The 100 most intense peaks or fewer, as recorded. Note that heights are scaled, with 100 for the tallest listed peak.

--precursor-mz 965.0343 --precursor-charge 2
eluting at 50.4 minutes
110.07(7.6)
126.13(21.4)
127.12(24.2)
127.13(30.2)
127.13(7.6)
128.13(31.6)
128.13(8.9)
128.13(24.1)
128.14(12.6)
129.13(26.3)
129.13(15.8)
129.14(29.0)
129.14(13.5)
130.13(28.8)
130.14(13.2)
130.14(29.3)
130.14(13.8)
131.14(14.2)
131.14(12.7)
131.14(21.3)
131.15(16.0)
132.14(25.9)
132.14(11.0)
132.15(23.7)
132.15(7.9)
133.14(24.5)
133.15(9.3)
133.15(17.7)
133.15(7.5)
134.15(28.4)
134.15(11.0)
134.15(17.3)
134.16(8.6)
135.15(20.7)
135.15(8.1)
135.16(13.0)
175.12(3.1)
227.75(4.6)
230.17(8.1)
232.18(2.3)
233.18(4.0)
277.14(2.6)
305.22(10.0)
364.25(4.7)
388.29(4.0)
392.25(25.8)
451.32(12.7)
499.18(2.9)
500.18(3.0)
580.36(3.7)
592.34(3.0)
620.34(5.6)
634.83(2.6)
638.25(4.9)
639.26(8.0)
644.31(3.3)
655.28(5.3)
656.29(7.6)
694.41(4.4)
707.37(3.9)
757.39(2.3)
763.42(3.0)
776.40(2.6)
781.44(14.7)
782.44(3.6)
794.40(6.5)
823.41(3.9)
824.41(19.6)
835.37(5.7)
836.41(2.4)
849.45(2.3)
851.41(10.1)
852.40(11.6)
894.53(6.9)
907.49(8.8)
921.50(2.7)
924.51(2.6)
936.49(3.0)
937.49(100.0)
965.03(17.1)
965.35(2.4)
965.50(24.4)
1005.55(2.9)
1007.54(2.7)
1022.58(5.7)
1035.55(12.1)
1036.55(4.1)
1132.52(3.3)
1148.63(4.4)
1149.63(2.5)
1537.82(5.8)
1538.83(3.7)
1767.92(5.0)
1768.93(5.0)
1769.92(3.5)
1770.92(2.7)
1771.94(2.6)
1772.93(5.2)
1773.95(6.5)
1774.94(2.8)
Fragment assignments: 451.32: y1 +K[TMTpro], 580.36: y2 +E, 694.41: y3 +N, 781.44: y4 +S, 894.53: y5 +I, 1022.58: y6 +Q, 1537.82: y11, 392.25: b1 +[TMTpro]-S, 620.34: b3 +PM, 707.37: b4 +S, 794.40: b5 +S, 907.49: b6 +L, 1035.55: b7 +Q, 1148.63: b8 +I, 763.42: y4-H2O, 1005.55: y6-NH3, 776.40: b5-H2O, 364.25: a1, 592.34: a3, 965.03: p++, 644.31: int. PMSSLQ, 305.22: cleaved tag, 126.13: reporter, 127.12: reporter, 127.13: reporter, 127.13: reporter, 128.13: reporter, 128.13: reporter, 128.13: reporter, 128.14: reporter, 129.13: reporter, 129.13: reporter, 129.14: reporter, 129.14: reporter, 130.13: reporter, 130.14: reporter, 130.14: reporter, 130.14: reporter, 131.14: reporter, 131.14: reporter, 131.14: reporter, 131.15: reporter, 132.14: reporter, 132.14: reporter, 132.15: reporter, 132.15: reporter, 133.14: reporter, 133.15: reporter, 133.15: reporter, 133.15: reporter, 134.15: reporter, 134.15: reporter, 134.15: reporter, 134.16: reporter, 135.15: reporter, 135.15: reporter, 135.16: reporter, 782.44: y4 isotope, 1036.55: b7 isotope, 1149.63: b8 isotope, 1538.83: y11 isotope
Sequence: [TMTpro]-SPMSSLQISNEK[TMTpro]
Estimated confidence: firm, 99%
PTMs: a TMTpro tag on the N-terminus and a TMTpro tag on K12; Elemental formula: C70[13C]14H143N17[15N]4O27S; Mass error: +0.3 ppm; Explained intensity: 73%; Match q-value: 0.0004

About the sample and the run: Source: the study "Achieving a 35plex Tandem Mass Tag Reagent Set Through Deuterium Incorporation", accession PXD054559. Organism of origin: Homo sapiens. Sample details: material: cells. Protein digestion was performed with trypsin. MS/MS fragmentation: HCD.